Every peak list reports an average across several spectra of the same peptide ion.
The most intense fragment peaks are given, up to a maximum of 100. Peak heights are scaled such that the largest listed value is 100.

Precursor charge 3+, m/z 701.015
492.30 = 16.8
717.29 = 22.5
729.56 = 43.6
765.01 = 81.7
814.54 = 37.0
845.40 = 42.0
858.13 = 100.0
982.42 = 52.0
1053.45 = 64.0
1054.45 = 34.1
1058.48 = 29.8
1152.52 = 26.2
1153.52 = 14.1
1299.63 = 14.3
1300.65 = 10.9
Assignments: [(717.29, "y6"), (845.40, "y7 +Q"), (982.42, "y8 +H"), (1053.45, "y9 +A"), (1152.52, "y10 +V"), (1299.63, "y11 +F"), (729.56, "y13²⁺ +SA"), (765.01, "y14²⁺ +A"), (814.54, "y15²⁺ +V"), (858.13, "y16²⁺ +S"), (1054.45, "y9 13C"), (1153.52, "y10 13C"), (1300.65, "y11 13C")]
Peptide candidates:
* DGTISVASAFVAHQEAVQDR, secure
PTMs: none; Formula: C89H141N27O32; Intensity explained: 92%

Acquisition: The specimen is from Zea mays. Fragmentation mode: HCD. MS2 resolution: low (0.5 m/z tolerance).